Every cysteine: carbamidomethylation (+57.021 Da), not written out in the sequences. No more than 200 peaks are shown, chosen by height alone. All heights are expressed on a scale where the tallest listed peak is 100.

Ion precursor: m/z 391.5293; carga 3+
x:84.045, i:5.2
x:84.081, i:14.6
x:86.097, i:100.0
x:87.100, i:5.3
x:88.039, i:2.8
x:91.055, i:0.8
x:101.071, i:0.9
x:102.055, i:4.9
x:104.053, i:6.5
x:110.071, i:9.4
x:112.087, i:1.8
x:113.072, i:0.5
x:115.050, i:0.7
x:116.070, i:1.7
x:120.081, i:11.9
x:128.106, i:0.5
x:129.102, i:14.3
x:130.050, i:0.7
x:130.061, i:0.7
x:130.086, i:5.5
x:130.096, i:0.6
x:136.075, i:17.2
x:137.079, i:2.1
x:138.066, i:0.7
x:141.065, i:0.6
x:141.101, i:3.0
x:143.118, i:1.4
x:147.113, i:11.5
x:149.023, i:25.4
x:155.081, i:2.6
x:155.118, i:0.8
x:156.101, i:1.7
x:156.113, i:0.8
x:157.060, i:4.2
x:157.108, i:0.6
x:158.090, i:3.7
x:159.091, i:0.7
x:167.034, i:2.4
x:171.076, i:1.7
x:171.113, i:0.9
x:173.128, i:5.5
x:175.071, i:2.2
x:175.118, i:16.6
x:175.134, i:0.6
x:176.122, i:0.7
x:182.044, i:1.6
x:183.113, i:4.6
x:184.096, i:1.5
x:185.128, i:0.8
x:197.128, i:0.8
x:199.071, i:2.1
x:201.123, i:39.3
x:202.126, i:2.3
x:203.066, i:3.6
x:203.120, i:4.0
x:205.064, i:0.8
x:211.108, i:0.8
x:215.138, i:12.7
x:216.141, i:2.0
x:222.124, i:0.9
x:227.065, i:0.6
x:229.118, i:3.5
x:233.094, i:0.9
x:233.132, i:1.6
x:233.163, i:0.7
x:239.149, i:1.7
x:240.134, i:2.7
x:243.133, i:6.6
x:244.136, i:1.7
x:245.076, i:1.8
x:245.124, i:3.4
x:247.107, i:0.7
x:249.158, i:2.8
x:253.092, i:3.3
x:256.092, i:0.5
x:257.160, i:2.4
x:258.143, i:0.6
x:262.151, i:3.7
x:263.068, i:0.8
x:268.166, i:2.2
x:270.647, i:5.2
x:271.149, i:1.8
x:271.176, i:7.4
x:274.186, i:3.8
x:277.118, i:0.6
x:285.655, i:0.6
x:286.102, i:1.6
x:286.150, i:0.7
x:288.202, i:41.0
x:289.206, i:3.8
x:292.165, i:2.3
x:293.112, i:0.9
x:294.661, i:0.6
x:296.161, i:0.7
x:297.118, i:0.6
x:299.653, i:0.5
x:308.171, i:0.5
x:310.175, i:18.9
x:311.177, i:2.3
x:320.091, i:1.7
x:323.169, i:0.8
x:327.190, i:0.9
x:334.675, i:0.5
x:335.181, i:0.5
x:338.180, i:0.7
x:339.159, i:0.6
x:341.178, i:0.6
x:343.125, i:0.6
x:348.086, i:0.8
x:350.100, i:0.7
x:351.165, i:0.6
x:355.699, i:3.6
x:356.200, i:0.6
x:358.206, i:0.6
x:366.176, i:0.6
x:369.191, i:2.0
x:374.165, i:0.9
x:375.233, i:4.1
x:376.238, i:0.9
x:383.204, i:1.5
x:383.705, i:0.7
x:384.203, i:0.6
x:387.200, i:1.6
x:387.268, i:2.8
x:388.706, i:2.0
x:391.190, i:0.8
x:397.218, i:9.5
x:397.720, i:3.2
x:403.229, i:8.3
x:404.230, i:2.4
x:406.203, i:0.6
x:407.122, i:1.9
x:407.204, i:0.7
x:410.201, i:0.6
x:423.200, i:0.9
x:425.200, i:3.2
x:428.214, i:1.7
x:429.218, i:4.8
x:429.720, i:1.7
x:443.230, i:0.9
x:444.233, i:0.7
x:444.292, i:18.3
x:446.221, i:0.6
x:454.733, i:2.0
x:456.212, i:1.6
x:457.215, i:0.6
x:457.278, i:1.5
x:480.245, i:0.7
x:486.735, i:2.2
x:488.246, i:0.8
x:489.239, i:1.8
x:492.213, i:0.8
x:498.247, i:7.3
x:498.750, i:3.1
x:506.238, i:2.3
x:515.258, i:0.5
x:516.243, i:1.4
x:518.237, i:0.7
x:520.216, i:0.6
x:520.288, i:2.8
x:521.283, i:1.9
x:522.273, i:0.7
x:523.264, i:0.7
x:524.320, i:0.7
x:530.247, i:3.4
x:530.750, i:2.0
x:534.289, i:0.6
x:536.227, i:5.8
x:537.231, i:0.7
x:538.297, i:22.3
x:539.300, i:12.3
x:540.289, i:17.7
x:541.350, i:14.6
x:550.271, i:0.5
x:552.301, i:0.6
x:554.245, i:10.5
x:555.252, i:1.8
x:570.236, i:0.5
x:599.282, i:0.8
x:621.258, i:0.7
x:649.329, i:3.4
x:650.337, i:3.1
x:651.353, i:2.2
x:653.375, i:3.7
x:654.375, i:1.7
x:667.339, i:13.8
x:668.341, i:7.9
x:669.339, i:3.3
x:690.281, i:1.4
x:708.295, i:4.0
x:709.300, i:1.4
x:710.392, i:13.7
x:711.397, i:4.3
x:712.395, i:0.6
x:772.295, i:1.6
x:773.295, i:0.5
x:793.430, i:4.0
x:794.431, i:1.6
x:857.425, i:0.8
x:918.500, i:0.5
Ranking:
#1 ISDM[Oxidation]GLHDLR	0.99
PTMs: oxidation on M4
Calculated mass: 1171.5656 Da
Intensity explained: 48%
Bonds covered: 9 of 9
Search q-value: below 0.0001
Neutral mass: 1171.566 Da
Peak labels:
m/z 86.097: Imm-L/I
m/z 87.100: Imm-L/I isotope
m/z 88.039: Imm-D
m/z 104.053: Imm-M
m/z 110.071: Imm-H
m/z 112.087: Imm-R-NH3
m/z 143.118: int. GL-CO
m/z 157.108: y1-H2O+
m/z 158.090: y1-NH3+
m/z 159.091: y1-NH3+ isotope
m/z 171.113: int. GL
m/z 173.128: a2+
m/z 175.071: int. SD-CO
m/z 175.118: y1+
m/z 176.122: y1+ isotope
m/z 183.113: b2-H2O+
m/z 201.123: b2+
m/z 202.126: b2+ isotope
m/z 203.066: int. SD
m/z 205.064: int. M[Oxidation]G
m/z 229.118: int. DL
m/z 253.092: int. HD
m/z 263.068: int. DM[Oxidation]
m/z 270.647: y4++
m/z 271.149: y4++ isotope
m/z 271.176: y2-NH3+
m/z 288.202: y2+
m/z 289.206: y2+ isotope
m/z 308.171: int. GLH
m/z 320.091: int. DM[Oxidation]G
m/z 327.190: y5++
m/z 350.100: int. SDM[Oxidation]
m/z 355.699: y6++
m/z 356.200: y6++ isotope
m/z 366.176: int. LHD
m/z 397.218: y7-CH4SO++
m/z 397.720: y7-CH4SO++ isotope
m/z 403.229: y3+
m/z 404.230: y3+ isotope
m/z 407.122: int. SDM[Oxidation]G
m/z 423.200: int. GLHD
m/z 429.218: y7++
m/z 429.720: y7++ isotope
m/z 454.733: y8-CH4SO++
m/z 486.735: y8++
m/z 498.247: y9-CH4SO++
m/z 498.750: y9-CH4SO++ isotope
m/z 522.273: y4-H2O+
m/z 523.264: y4-NH3+
m/z 530.247: y9++
m/z 530.750: y9++ isotope
m/z 540.289: y4+
m/z 653.375: y5+
m/z 654.375: y5+ isotope
m/z 710.392: y6+
m/z 711.397: y6+ isotope
m/z 712.395: y6+ 2nd isotope
m/z 793.430: y7-CH4SO+
m/z 794.431: y7-CH4SO+ isotope
m/z 857.425: y7+

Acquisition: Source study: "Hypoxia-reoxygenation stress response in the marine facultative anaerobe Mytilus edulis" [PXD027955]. Organism: Mytilus edulis. Conditions of this sample: material: digestive gland mitochondria; extract: phosphoprotein enrichment; treatment: hypoxia-reoxygenation (10 min anoxia, 15 min reoxygenation). Digestion of the proteins employed trypsin. Which instrument? Q Exactive.